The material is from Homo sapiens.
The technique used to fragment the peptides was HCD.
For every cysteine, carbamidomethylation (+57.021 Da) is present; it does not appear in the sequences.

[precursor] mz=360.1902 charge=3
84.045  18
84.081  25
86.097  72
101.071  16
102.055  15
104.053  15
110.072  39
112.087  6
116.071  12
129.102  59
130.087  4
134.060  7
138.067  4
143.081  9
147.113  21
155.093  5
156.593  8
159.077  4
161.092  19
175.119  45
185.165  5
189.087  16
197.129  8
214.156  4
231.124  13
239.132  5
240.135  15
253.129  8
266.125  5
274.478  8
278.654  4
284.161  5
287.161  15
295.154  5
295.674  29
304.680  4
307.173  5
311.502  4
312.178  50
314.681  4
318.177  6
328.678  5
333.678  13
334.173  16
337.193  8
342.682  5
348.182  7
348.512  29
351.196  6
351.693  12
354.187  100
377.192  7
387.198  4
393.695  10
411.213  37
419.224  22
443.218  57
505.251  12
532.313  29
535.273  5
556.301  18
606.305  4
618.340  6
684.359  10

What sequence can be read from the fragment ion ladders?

The 3+ precursor ion, m/z 360.1902, has neutral mass 1077.549 Da.

y fragments, read from the C-terminus, starting with one water and one proton (19.018):
y1 175.119: +156.101 = R
y2 312.178: +137.059 = H
y3 443.218: +131.040 = M
y4 556.301: +113.083 = L/I
y5 684.359: +128.058 = Q
Remaining mass between the last y ion and MH+: 394.20 = a gap, not read here

These singly charged ions give only part of the sequence: [394.20]QLMHR. Any L could be I.

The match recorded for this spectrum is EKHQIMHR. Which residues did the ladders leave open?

394.20 = EKH (calculated 394.196)
Total: 1077.550 Da calculated, 1077.549 Da from the precursor.

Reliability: 0.99
Fragment ions:
ion	m/z
y1	175.119
y2	312.178
y2^2+	156.593
y3	443.218
y4	556.301
y4^2+	278.654
y5	684.359
y5^2+	342.682
y6^2+	411.213
y6^3+	274.478
y2-NH3	295.154
y5-NH3^2+	334.173
b2-H2O	240.135
b3-H2O	377.192
b4-H2O	505.251
b4-H2O^2+	253.129
b5-H2O	618.340
a1	102.055
precursor-H2O^3+	354.187
internal HQ	266.125
Imm-E-H2O	84.045
Imm-K-NH3	84.081
Imm-L/I	86.097
Imm-Q	101.071
Imm-M	104.053
Imm-H	110.072
Imm-R-NH3	112.087